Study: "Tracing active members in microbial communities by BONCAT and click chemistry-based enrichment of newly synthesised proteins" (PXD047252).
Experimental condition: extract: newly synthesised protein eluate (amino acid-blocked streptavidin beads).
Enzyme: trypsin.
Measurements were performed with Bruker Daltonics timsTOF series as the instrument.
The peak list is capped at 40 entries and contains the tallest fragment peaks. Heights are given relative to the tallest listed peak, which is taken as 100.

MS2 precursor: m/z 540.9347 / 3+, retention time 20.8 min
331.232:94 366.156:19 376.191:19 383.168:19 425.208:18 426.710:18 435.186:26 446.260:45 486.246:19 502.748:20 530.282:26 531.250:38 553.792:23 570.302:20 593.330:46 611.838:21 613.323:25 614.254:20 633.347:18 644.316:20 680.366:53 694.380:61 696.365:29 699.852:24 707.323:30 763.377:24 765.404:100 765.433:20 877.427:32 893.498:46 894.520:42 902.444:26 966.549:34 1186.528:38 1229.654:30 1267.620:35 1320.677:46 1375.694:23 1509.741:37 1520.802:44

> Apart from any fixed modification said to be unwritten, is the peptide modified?
No, nothing to report.

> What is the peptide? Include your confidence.
NDANNQAKATFDLAK, probability 99%

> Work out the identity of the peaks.
331.232 is y3; 435.186 is internal ATFD; 446.260 is y4; 593.330 is y5; 694.380 is y6; 696.365 is y13(2+); 765.404 is y7; 893.498 is y8; 1320.677 is y12

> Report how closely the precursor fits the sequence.
From the calculated m/z, 540.9374, an error of -5.0 ppm follows.

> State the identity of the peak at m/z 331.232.
At m/z 331.232: y3, corresponding to the last 3 residues (LAK), charge 1+.

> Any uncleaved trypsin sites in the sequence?
missed=1; after K8.